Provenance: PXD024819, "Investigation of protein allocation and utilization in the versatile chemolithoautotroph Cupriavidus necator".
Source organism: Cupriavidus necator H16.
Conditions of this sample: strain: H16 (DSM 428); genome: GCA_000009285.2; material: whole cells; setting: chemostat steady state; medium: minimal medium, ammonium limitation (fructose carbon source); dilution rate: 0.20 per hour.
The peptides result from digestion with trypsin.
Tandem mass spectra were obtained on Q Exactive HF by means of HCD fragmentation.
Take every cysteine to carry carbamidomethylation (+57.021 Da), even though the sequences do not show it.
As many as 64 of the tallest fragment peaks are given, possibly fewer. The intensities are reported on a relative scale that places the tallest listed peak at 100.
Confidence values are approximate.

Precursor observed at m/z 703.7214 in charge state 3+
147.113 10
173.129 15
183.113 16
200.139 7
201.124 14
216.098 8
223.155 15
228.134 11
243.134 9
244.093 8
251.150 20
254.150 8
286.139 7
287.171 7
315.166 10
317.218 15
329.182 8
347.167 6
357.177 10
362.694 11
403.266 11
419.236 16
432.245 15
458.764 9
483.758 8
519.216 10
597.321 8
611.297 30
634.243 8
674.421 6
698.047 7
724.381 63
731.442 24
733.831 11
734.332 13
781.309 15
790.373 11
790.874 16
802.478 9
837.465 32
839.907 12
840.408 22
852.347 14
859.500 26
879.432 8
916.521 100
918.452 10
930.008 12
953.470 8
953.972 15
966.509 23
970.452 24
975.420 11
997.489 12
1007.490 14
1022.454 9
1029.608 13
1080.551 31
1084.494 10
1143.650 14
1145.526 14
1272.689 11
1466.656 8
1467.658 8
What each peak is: 147.113 is y1, 403.266 is y4, 674.421 is y7, 731.442 is y8, 802.478 is y9, 859.500 is y10, 916.521 is y11, 458.764 is y11++, 1029.608 is y12, 1143.650 is y13, 1272.689 is y14, 930.008 is y20++, 251.150 is b2, 611.297 is b6, 724.381 is b7, 362.694 is b7++, 837.465 is b8, 419.236 is b8++, 966.509 is b9, 483.758 is b9++, 1080.551 is b10, 597.321 is b11++, 223.155 is a2, 698.047 is p-NH3+++, 200.139 is internal-AK, 216.098 is internal-GGT, 228.134 is internal-NL, 243.134 is internal-IE, 244.093 is internal-EN, 329.182 is internal-GGTI, 357.177 is internal-IEN
Proposed sequence: HLGATMIIENLGGAGGTIGAKK
P(correct): 0.99
Modifications: none
Elemental formula: C91H157N27O28S
Error: +0.6 ppm
Share of listed intensity explained: 59%
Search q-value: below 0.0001
Protein: Probable extra-cytoplasmic solute receptor (H16_A0198, Q0KF71)
Residues: 60-81
Protein's organism: Cupriavidus necator
Residues whose order the peaks leave open: H1-L2, G3-M6, G16-I18, G19-K21